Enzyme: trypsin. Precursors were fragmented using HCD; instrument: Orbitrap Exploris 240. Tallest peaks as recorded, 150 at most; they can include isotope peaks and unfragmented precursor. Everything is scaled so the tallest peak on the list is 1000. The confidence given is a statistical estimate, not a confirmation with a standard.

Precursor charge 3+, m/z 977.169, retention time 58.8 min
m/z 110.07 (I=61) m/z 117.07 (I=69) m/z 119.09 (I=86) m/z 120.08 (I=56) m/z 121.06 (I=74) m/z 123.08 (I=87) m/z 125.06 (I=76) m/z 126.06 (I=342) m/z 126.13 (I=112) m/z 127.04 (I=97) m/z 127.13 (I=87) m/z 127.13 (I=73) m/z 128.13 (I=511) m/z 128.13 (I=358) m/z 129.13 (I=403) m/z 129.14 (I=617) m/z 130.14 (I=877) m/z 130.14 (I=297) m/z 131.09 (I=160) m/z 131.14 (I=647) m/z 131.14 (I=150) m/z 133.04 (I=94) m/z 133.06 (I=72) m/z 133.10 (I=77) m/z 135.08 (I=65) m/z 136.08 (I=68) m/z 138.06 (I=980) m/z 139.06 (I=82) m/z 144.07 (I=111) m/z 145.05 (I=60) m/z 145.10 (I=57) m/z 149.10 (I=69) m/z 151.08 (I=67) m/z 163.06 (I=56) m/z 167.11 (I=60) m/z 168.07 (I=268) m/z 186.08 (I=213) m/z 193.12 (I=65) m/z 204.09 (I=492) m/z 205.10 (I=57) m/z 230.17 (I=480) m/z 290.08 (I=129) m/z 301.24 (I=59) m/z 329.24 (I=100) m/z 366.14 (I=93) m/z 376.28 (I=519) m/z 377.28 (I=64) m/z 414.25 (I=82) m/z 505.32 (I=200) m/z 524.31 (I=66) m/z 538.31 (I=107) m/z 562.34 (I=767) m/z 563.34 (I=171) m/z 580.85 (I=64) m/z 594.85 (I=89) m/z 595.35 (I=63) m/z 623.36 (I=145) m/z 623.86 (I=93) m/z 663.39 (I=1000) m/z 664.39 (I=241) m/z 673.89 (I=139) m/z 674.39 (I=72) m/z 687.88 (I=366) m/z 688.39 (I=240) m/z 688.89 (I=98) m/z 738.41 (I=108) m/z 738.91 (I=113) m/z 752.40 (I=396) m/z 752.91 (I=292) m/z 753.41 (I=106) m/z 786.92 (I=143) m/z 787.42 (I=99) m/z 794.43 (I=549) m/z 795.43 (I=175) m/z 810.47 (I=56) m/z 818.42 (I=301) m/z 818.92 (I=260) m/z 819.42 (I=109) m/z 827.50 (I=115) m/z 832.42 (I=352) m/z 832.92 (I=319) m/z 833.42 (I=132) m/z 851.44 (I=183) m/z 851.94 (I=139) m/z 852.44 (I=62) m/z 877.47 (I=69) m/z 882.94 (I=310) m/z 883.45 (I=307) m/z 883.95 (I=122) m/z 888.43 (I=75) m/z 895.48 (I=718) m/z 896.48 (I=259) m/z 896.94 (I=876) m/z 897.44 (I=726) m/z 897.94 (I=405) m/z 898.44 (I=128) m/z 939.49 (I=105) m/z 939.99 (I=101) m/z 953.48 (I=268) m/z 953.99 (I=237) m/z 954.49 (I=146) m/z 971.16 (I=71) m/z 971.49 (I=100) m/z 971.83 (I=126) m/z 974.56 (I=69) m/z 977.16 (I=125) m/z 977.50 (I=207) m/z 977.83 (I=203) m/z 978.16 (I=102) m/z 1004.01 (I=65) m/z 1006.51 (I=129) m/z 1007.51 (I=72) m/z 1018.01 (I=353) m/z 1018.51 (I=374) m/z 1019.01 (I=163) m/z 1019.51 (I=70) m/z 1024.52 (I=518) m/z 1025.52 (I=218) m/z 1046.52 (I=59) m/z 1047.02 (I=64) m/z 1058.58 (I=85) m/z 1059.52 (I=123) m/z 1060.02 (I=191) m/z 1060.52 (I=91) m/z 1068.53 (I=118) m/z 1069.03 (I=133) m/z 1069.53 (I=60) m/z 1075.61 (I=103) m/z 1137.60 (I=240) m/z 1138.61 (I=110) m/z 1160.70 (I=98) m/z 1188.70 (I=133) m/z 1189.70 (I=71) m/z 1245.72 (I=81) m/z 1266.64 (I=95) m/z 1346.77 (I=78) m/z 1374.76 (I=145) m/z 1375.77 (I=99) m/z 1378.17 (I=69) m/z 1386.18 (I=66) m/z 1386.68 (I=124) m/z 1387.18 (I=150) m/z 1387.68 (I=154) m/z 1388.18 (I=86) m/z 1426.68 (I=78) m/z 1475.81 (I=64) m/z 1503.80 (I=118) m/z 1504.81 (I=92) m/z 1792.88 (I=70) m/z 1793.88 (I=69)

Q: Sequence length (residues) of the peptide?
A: A total of 21 residues.

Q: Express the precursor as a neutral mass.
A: 2928.485 Da, the result of (m/z minus 1.00728) times 3.

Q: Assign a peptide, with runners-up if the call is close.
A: [TMT6plex]-VVRNEFTLGEEC[Carbamidomethyl]ELETMTGEK[TMT6plex]
Estimated confidence: secure, 99%
Alternative assignments: none in contention

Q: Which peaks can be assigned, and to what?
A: 376.28 y1, 505.32 y2, 562.34 y3, 663.39 y4, 794.43 y5, 895.48 y6, 1024.52 y7, 1137.60 y8, 1266.64 y9, 1426.68 y10, 329.24 b1, 827.50 b5, 414.25 b5^2+, 974.56 b6, 1075.61 b7, 538.31 b7^2+, 1188.70 b8, 594.85 b8^2+, 1245.72 b9, 623.36 b9^2+, 1374.76 b10, 687.88 b10^2+, 1503.80 b11, 752.40 b11^2+, 832.42 b12^2+, 1792.88 b13, 896.94 b13^2+, 953.48 b14^2+, 1018.01 b15^2+, 1068.53 b16^2+, 877.47 y6-H2O, 1006.51 y7-H2O, 810.47 b5-NH3, 1058.58 b7-NH3, 888.43 b13-NH3^2+, 1059.52 b16-H2O^2+, 1060.02 b16-NH3^2+, 301.24 a1, 1160.70 a8, 1346.77 a10, 1475.81 a11, 971.16 precursor-H2O^3+, 977.16 precursor^3+, 290.08 int(EC[Carbamidomethyl]), 120.08 imm F, 133.04 imm C(cam), 230.17 whole tag, 126.13 reporter ion, 127.13 reporter ion, 127.13 reporter ion, 128.13 reporter ion, 128.13 reporter ion, 129.13 reporter ion, 129.14 reporter ion, 130.14 reporter ion, 130.14 reporter ion, 131.14 reporter ion, 131.14 reporter ion, 377.28 y1 M+1, 563.34 y3 M+1, 595.35 b8^2+ M+1, 623.86 b9^2+ M+1, 664.39 y4 M+1, 688.39 b10^2+ M+1, 688.89 b10^2+ M+2, 752.91 b11^2+ M+1, 753.41 b11^2+ M+2, 795.43 y5 M+1, 832.92 b12^2+ M+1, 833.42 b12^2+ M+2, 896.48 y6 M+1, 897.44 b13^2+ M+1, 897.94 b13^2+ M+2, 898.44 b13^2+ M+3, 953.99 b14^2+ M+1, 954.49 b14^2+ M+2, 971.49 precursor-H2O^3+ M+1, 971.83 precursor-H2O^3+ M+2, 977.50 precursor^3+ M+1, 977.83 precursor^3+ M+2, 978.16 precursor^3+ M+3, 1007.51 y7-H2O M+1, 1018.51 b15^2+ M+1, 1019.01 b15^2+ M+2, 1019.51 b15^2+ M+3, 1025.52 y7 M+1, 1060.52 b16-NH3^2+ M+1, 1069.03 b16^2+ M+1, 1069.53 b16^2+ M+2, 1138.61 y8 M+1, 1189.70 b8 M+1, 1375.77 b10 M+1, 1504.81 b11 M+1, 1793.88 b13 M+1

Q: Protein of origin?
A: Fatty acid-binding protein, liver (Fabp1, P12710), residues 58 to 78.

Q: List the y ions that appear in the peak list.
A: y1, y2, y3, y4, y5, y6, y7, y8, y9 and y10.